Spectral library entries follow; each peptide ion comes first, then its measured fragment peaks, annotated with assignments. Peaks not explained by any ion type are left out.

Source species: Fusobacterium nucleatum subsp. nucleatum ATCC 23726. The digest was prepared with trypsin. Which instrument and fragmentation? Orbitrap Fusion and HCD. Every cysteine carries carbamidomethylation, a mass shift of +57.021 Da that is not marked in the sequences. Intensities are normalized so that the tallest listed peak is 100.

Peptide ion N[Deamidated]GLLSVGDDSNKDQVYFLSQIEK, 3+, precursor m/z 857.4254
• (258.146, 100) [a3]
• (276.157, 27) [y2]
• (286.141, 99) [b3]
• (371.230, 39) [y3-H2O]
• (389.243, 37) [y3]
• (399.220, 25) [b4]
• (468.248, 28) [b5-H2O]
• (604.334, 62) [y5]
• (717.405, 41) [y6]
• (846.462, 36) [y7-H2O]
• (864.485, 62) [y7]
• (959.427, 23) [b10]
• (993.482, 57) [y17^2+]
• (1027.546, 79) [y8]
• (1086.536, 32) [y19^2+]
• (1126.604, 25) [y9]
• (1254.662, 20) [y10]
• (1369.715, 24) [y11]
Conf.: strong